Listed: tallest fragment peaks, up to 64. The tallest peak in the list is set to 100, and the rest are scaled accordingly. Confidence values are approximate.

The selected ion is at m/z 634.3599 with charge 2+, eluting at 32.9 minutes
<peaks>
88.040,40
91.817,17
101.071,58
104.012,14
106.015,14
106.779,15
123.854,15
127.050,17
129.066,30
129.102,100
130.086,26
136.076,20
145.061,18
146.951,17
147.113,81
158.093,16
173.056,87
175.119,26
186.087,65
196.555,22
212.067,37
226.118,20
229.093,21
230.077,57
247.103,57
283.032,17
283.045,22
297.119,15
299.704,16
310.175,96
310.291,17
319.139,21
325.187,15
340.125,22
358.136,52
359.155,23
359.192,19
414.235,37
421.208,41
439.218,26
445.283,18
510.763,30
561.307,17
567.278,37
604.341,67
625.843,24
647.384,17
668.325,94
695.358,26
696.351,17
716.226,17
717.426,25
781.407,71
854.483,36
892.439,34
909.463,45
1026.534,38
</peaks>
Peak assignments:
- 175.119: y1
- 604.341: y5
- 717.426: y6
- 854.483: y7
- 1026.534: y9
- 414.235: b4
- 158.093: y1-NH3
- 561.307: y10-H2O++
- 625.843: precursor-NH3++
- 88.040: imm D
First choice: KLGDHITNLTR (0.90)
Bonds covered: 5 of 10 | Protein match: Ferritin (LOC115576013, A0A671X9N9) | Measured neutral mass: 1266.705 Da | Order not fixed by the main ion series: K1-L2, G3-D4, T7-T10
Likely co-fragmented peptide: DGGQQLTQEYK, charge 2, m/z 633.80; its peaks: y1 147.113, b2 173.056, b3 230.077, y2 310.175, b4 358.136, y3 439.218, y4 567.278, y5 668.325, y6 781.407, y7 909.463

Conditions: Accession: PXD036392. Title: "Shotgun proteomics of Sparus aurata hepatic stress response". Taxonomy: Sparus aurata. Recorded for this sample: material: liver; trial: net handling; time: 45 days. The protein sample was treated with trypsin for digestion. Mass spectrometer used: Q Exactive.